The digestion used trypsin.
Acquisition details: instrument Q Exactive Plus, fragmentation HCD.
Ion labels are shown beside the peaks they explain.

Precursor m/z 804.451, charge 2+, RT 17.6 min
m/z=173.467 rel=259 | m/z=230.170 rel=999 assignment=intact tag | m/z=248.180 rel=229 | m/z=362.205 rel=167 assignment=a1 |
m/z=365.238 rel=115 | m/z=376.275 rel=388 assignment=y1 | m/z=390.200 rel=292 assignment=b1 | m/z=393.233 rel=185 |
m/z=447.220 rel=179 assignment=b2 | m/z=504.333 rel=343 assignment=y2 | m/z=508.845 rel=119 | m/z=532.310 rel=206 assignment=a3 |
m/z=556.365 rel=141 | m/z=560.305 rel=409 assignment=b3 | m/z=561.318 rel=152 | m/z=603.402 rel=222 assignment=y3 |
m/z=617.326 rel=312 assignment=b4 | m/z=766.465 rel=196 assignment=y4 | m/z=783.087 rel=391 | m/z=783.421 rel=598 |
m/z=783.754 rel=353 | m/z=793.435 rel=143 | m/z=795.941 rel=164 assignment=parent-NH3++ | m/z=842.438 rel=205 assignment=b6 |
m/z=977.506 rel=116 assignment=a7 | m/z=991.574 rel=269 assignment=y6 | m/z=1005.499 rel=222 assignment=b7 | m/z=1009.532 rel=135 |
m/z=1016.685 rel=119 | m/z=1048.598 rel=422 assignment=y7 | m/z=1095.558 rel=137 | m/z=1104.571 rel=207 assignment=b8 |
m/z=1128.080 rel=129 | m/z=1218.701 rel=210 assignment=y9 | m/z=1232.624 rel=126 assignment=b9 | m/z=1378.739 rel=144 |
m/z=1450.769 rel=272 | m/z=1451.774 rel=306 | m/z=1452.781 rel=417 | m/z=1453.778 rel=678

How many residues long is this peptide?
10 amino acid residues.

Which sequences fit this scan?
[TMT6plex]-C[Carbamidomethyl]GLGPQYVQK[TMT6plex] 99%

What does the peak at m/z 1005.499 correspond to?
m/z 1005.499 is identified as b7, representing the first 7 residues (CGLGPQY), charge 1+.